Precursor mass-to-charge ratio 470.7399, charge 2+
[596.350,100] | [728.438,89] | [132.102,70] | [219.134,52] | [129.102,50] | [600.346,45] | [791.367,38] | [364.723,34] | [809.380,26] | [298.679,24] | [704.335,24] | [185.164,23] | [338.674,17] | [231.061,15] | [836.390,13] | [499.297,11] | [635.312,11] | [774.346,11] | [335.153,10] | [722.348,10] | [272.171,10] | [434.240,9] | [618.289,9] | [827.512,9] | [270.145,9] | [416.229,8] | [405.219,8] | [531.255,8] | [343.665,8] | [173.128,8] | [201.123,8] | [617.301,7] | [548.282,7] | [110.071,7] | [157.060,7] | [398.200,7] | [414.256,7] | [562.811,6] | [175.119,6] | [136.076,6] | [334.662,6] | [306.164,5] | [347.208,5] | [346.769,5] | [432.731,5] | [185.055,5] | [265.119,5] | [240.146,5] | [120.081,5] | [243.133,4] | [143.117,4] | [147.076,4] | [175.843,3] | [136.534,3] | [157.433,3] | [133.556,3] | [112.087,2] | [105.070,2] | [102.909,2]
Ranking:
1) KAFSNSSSL (prob. 99%)
Mods: none; Matched intensity: 33%; Source protein: Zinc finger protein 583 (ZNF583, Q96ND8); Position in protein: 443-451; Precursor neutral mass: 939.465 Da; Residues the ladder does not order: K1-F3
Interpreted peaks:
- 120.081: imm. F
- 132.102: y1
- 201.123: y2-H2O
- 219.134: y2
- 306.164: y3
- 347.208: b3
- 416.229: b4-H2O
- 434.240: b4
- 531.255: b5-NH3
- 548.282: b5
- 617.301: b6-H2O
- 618.289: b6-NH3
- 635.312: b6
- 704.335: b7-H2O
- 722.348: b7
- 791.367: b8-H2O
- 809.380: b8

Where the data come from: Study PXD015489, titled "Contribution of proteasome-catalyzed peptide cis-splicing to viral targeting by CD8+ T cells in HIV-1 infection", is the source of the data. Sample: Homo sapiens. Experimental condition: strain: CD4.221 HLA-C*03:03 transfectant; material: B cell line cells; treatment: HIV-1 NL4-3 infection; extract: HLA class I-bound peptides (W6/32 immunoprecipitation). These are peptides measured without any protease digest. The data come from Orbitrap Fusion Lumos.